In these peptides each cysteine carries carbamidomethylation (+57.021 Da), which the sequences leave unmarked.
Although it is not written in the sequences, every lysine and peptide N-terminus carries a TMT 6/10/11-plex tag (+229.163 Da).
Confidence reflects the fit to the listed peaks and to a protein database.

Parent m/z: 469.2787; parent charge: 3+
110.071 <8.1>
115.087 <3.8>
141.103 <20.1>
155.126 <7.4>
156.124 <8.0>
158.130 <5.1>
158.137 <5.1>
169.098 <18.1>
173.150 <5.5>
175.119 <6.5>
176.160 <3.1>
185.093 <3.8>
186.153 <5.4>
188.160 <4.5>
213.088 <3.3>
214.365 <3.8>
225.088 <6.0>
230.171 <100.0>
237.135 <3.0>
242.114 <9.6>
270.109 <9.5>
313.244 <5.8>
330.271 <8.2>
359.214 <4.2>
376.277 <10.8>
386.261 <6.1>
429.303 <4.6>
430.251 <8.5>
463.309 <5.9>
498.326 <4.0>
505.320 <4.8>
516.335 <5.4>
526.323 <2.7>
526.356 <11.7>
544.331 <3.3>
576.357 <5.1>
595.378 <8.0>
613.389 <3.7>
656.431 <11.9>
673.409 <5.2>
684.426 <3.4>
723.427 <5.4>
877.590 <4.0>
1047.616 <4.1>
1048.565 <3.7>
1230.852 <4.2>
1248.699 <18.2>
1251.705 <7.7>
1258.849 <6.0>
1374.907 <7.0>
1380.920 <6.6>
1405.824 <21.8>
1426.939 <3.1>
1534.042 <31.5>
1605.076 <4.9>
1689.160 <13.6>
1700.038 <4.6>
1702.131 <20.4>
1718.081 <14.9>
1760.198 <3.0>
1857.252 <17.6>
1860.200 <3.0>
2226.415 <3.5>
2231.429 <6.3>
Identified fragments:
230.171: cleaved tag
359.214: b1
376.277: y1
430.251: b2
463.309: y2
723.427: y4
1047.616: y7
1405.824: parent
Best candidate: EAPRPYSK
Est. probability: 0.90
Elemental formula: C58[13C]8H106N14[15N]2O17 | Calculated monoisotopic mass: 1404.8131 Da | Precursor mass error: +0.8 ppm | Explained intensity: 28% | Bonds covered: 5 of 7 | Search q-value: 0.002 | From protein: Disintegrin and metalloproteinase domain-containing protein 9 (ADAM9, Q13443) | Protein positions: 57-64 | Taxon: Homo sapiens | Neutral mass: 1404.814 Da | Order not shown by the fragments: P3-R4, P5-Y6

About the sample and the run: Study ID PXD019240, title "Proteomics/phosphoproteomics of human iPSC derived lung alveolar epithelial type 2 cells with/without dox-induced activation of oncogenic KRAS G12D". The sample is from Homo sapiens. Recorded for this sample: strain: iPSC line with NKX2-1 GFP and SFTPC tdTomato reporters; material: iPSC-derived alveolar epithelial type 2 cells; genotype: doxycycline-inducible KRAS G12D in AAVS1; extract: whole proteome; tmt mix: doxycycline vs vehicle. The digest was prepared with trypsin. What were the spectra measured on? Q Exactive HF-X. Peaks come from MaxQuant's processed lists, in which most multiply charged fragments are given as 1+.